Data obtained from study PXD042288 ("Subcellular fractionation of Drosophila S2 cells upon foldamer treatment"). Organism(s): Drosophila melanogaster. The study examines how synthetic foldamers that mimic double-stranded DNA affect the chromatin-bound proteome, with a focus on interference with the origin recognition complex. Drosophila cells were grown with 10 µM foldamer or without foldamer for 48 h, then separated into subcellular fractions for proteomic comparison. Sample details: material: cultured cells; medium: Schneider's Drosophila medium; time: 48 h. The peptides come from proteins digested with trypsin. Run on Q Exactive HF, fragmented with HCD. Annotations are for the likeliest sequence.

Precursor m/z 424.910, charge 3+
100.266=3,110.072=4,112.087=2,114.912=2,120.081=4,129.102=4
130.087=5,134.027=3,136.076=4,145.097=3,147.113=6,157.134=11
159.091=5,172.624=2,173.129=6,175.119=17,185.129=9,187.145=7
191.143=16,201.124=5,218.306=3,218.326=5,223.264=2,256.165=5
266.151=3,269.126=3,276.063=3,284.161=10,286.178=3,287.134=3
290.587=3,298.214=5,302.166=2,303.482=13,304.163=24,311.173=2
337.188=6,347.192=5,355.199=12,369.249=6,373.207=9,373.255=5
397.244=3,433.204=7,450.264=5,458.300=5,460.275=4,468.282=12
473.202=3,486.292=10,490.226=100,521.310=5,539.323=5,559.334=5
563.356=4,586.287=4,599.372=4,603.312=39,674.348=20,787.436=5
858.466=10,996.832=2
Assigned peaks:
| m/z | ion |
|---|---|
| 175.12 | y1 |
| 304.16 | y2 |
| 433.20 | y3 |
| 490.23 | y4 |
| 603.31 | y5 |
| 674.35 | y6 |
| 787.44 | y7 |
| 858.47 | y8 |
| 201.12 | b2 |
| 486.29 | b5 |
| 599.37 | b6 |
| 287.13 | y2-NH3 |
| 473.20 | y4-NH3 |
| 586.29 | y5-NH3 |
| 284.16 | b3-H2O |
| 397.24 | b4-H2O |
| 468.28 | b5-H2O |
| 173.13 | a2 |
| 458.30 | a5 |
| 157.13 | internal IA-CO |
| 185.13 | internal IA |
| 256.17 | internal ALA |
| 286.18 | internal TIA |
| 298.21 | internal IAL |
| 369.25 | internal IALA |
| 373.21 | internal STIA |
| 112.09 | imm. R-NH3 |
Call: LSTIALALGEER [firm, 99%]
Chemical formula: C55H97N15O19; Calculated mass: 1271.7085 Da; Explained intensity: 67%; Backbone bonds with an ion: 9 of 11; Taxon: Drosophila melanogaster; Neutral mass: 1271.708 Da